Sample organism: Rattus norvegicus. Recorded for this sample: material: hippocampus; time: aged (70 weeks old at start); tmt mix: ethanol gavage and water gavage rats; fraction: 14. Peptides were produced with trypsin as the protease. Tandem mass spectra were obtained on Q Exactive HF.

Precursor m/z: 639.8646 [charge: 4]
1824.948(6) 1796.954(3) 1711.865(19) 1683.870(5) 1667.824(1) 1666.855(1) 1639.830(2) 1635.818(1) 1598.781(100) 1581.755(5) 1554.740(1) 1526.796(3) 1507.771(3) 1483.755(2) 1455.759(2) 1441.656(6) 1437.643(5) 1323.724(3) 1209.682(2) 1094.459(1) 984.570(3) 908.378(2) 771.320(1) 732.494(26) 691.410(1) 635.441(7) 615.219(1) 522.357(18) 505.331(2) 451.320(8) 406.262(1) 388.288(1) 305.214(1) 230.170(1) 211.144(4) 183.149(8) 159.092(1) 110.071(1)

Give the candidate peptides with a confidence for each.
- [+304.2071]-TVWHRPQNC[+57.0215]DIIPLAK[+304.2071] (confidence 99%)

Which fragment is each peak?
b10 at 1598.781, y4 at 732.494, b11 at 1711.865, y2 at 522.357, int. IP-CO at 183.149, y1 at 451.320, y3 at 635.441, b12 at 1824.948, b10-NH3 at 1581.755, a11 at 1683.870, int. IP at 211.144, b5 at 984.570, b8 at 1323.724, a12 at 1796.954, b2 at 505.331, a9 at 1455.759, b9 at 1483.755, b7 at 1209.682, b3 at 691.410, b1 at 406.262, int. PQNC[+57.0215]D at 615.219, immonium H at 110.071, whole tag at 305.214, immonium W at 159.092